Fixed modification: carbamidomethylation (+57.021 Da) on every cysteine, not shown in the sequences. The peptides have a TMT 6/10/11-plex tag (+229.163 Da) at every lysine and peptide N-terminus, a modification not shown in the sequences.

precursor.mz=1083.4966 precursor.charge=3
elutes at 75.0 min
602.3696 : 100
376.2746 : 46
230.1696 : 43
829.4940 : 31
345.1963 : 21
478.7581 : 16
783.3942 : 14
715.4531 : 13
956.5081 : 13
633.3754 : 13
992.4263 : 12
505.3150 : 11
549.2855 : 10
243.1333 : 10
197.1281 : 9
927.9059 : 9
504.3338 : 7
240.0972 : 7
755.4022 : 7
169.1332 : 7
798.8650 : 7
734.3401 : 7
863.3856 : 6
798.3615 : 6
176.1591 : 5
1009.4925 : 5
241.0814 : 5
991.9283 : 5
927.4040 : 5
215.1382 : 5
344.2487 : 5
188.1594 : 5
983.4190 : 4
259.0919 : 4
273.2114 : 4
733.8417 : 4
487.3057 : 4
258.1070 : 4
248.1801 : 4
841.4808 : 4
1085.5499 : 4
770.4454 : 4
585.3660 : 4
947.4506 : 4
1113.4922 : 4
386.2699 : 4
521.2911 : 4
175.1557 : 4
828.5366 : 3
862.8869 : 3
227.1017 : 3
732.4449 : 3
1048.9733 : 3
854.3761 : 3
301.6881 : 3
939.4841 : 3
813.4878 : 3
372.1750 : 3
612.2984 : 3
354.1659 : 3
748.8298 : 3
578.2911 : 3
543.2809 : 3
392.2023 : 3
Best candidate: RAQGQADES[+79.9663]S[+79.9663]ENEEEEIELIPEK - 0.99
Modified residues: phosphorylation on S9 and phosphorylation on S10
Calculated monoisotopic mass: 3247.4576 Da
Backbone bonds with an ion: 11 of 22
Taxon: Homo sapiens
Measured neutral mass: 3247.468 Da
Order not fixed by the main ion series: A2-Q3, G4-Q5, S9-E18
What each peak is: 376.2746 (y1), 505.3150 (y2), 602.3696 (y3), 301.6881 (y3++), 715.4531 (y4), 828.5366 (y5), 386.2699 (b1), 585.3660 (b3), 770.4454 (b5), 841.4808 (b6), 956.5081 (b7), 478.7581 (b7++), 1085.5499 (b8), 543.2809 (b8++), 487.3057 (y2-H2O), 939.4841 (b7-NH3), 813.4878 (a6), 215.1382 (int(EI-CO)), 227.1017 (int(PE)), 241.0814 (int(EE-H2O)), 243.1333 (int(EI)), 259.0919 (int(EE)), 354.1659 (int(EEI-H2O)), 372.1750 (int(EEI)), 230.1696 (cleaved tag)

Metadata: The sample was taken from Homo sapiens. Experimental condition: strain: KKU-213; material: biliary tract cancer cells; extract: IMAC phosphopeptide enrichment. Proteolysis: trypsin. These spectra were measured on Q Exactive.